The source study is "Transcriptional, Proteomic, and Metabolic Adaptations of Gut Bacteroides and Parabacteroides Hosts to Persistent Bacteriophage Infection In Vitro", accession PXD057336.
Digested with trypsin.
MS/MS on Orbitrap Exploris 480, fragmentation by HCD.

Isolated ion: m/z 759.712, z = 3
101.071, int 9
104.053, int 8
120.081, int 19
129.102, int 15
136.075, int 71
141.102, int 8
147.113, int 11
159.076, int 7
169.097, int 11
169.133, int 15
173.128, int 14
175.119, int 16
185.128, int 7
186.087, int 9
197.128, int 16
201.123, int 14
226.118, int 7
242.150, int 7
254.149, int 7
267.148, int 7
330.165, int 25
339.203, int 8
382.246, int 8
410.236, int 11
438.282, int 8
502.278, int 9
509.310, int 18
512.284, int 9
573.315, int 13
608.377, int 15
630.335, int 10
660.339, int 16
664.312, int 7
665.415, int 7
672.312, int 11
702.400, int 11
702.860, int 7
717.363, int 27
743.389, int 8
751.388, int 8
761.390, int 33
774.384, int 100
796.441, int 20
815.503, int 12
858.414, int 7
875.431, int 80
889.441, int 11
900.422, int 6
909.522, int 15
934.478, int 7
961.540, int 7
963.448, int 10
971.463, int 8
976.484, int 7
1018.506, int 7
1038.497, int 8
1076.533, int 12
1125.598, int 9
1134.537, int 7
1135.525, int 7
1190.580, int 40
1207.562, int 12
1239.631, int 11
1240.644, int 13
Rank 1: APAGLVVGMLTDNYTGGSANNVR
Estimated confidence: 99%
PTMs: none
Explained intensity: 59%
Cleavages seen: 15 of 22
Peaks accounted for: y8 at 774.384, y9 at 875.431, Imm-Y at 136.075, y7 at 717.363, LTD internal at 330.165, b9 at 796.441, b6 at 509.310, y1 at 175.119, y6 at 660.339, b10 at 909.522, b7 at 608.377, b13 isotope at 1240.644, y5 at 573.315, b13 at 1239.631, b2 at 169.097, b5 at 410.236, y4 at 502.278, AN internal at 186.087, b12 at 1125.598, PAGL internal at 339.203, a2 at 141.102, a5 at 382.246, y10 at 1038.497, Imm-M at 104.053, TG internal at 159.076, y11-H2O at 1134.537, AGL internal at 242.150, PAG internal at 226.118, y9-NH3 at 858.414